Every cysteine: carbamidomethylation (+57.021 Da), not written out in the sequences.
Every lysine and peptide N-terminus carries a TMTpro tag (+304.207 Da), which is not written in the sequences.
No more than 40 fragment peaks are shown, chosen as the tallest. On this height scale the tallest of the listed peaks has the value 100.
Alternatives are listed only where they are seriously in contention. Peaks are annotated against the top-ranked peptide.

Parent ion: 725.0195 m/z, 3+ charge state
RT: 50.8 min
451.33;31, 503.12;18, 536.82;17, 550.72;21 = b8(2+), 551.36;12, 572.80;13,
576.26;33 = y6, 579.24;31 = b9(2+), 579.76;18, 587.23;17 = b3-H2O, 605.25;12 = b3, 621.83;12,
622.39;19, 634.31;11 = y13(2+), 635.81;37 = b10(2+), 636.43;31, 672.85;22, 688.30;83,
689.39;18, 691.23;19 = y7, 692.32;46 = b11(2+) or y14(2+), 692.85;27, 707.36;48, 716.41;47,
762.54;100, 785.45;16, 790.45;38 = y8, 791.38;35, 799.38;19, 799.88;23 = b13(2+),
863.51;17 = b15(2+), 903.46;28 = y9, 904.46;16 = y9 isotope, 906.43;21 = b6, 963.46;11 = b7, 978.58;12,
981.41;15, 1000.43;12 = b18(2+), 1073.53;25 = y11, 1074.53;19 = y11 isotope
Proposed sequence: QGDADDGHGLIVDGAGTDR
Match confidence: confident
Error: -0.1 ppm
Matched intensity: 42%
Bond coverage: 11 of 18
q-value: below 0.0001
From protein: Uncharacterized protein (KY5_0160c, A0A291Q100)
Protein positions: 335-353
Organism: Streptomyces formicae
Neutral mass: 2172.037 Da

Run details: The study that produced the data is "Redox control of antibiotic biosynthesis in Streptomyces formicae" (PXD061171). Species of origin: Streptomyces formicae. The proteins underwent trypsin digestion. Instrument used: Orbitrap Eclipse. Fragmentation used: CID. Fragment tolerance: 0.5 m/z.